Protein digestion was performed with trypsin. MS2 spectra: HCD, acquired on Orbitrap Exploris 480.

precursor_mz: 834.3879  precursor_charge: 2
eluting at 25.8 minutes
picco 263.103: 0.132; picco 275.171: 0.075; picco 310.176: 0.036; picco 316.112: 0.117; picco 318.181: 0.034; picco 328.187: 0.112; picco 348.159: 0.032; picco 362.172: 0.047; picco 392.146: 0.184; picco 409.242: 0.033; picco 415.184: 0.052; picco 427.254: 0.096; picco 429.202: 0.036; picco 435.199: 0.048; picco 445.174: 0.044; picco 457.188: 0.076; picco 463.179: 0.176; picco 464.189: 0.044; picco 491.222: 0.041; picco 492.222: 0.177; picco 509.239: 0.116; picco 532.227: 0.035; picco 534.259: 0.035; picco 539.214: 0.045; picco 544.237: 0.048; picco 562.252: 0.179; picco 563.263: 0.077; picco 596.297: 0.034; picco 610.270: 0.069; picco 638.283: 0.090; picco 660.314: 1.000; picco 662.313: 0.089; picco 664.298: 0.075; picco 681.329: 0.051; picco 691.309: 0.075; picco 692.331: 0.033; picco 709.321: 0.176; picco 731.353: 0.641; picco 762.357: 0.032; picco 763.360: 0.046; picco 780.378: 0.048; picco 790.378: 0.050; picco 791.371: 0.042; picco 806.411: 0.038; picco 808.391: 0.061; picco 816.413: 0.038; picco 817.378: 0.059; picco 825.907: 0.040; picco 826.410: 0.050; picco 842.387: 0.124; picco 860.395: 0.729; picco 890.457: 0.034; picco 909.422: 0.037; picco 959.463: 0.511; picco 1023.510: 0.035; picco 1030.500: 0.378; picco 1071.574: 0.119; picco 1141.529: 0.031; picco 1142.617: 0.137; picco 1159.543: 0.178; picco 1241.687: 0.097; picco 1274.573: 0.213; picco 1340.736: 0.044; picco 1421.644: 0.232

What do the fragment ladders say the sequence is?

With m/z 834.3879 and charge 2+, the precursor has a neutral mass of 1666.761 Da.

The y ions, taken from the C-terminus, build up from water plus a proton (19.018):
y(n) 275.171: +256.153 = a gap that fits K + Q (order open)
y(n) 435.199: +160.028 = C(+57.02)
y(n) 492.222: +57.023 = G
y(n) 563.263: +71.041 = A
y(n) 660.314: +97.051 = P
y(n) 731.353: +71.039 = A
y(n) 860.395: +129.042 = E
y(n) 959.463: +99.068 = V
y(n) 1030.500: +71.037 = A
y(n) 1159.543: +129.043 = E
y(n) 1274.573: +115.030 = D
y(n) 1421.644: +147.071 = F
Step from the final y ion to the whole peptide (MH+): 246.12 = a gap that fits F + V (order open)

b series from the N-terminal end, starting value H+ (1.007):
b(n) 509.239: +508.232 = an unread stretch
b(n) 638.283: +129.044 = E
b(n) 709.321: +71.038 = A
b(n) 808.391: +99.070 = V

Together the steps give (246.12 Da)FDEAVEAPAGC[+57.0215](256.153 Da), with each open stretch written as its mass.

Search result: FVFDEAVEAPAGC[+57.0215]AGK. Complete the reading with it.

FV accounts for the 246.12 gap (calc. 246.137).
AGK accounts for the 256.153 gap (calc. 256.154).
Calculated mass 1666.766 Da; observed 1666.761 Da.

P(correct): 99%
Peak identities:
- int. FD, 263.103
- y3+, 275.171
- int. DEA, 316.112
- int. VFD, 362.172
- int. FDE, 392.146
- int. DEAV, 415.184
- int. EAVE, 429.202
- y4+, 435.199
- int. PAGC[+57.0215]A, 457.188
- y5+, 492.222
- b4+, 509.239
- y6+, 563.263
- b5+, 638.283
- y7+, 660.314
- a6+, 681.329
- b6-H2O+, 691.309
- b6+, 709.321
- y8+, 731.353
- b7-H2O+, 790.378
- b7+, 808.391
- y9-H2O+, 842.387
- y9+, 860.395
- y10+, 959.463
- y11+, 1030.500
- y12-H2O+, 1141.529
- y12+, 1159.543
- y13+, 1274.573
- y14+, 1421.644